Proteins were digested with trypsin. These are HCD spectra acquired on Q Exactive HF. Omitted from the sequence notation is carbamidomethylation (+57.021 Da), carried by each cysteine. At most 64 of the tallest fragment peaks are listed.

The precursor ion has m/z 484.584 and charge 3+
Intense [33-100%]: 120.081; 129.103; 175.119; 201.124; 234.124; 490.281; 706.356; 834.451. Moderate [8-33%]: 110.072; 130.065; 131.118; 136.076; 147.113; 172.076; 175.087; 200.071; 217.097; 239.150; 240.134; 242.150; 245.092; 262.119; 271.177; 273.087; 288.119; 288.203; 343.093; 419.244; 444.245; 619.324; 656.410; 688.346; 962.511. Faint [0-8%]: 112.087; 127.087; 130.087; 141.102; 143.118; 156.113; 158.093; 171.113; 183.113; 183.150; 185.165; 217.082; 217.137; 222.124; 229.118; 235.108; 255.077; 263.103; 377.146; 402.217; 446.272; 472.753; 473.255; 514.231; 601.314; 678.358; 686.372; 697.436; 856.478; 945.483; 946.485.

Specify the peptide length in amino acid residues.
Number of residues: 12.

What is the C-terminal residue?
Arginine, R.

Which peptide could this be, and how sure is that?
NFDLQKSEAMLR
Estimated confidence: 0.99
Not ruled out: none close

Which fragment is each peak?
immonium R-NH3 (112.087), immonium F (120.081), y(1)-NH3 (158.093), y(1) (175.119), internal DL-CO (201.124), internal SE (217.082), internal DL (229.118), a(2) (234.124), internal FD-CO (235.108), internal LQ (242.150), b(2)-NH3 (245.092), b(2) (262.119), internal FD (263.103), y(2)-NH3 (271.177), internal SEA (288.119), y(2) (288.203), b(3) (377.146), y(3)-NH3 (402.217), y(3) (419.244), y(8)-H2O(2+) (472.753), y(4)-NH3 (473.255), y(4) (490.281), y(5)-H2O (601.314), y(5) (619.324), y(6)-H2O (688.346), y(6) (706.356), y(7) (834.451), y(8)-NH3 (945.483), y(8)-NH3 isotope (946.485), y(8) (962.511)

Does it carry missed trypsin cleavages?
Count: 1. Location: after K6.

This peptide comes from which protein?
SEC14-like 3 (S. cerevisiae) (Sec14l3, Q5SQ27), residues 46 to 57.

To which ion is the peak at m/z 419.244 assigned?
m/z 419.244 is y(3): the last 3 residues (MLR), charge 1+.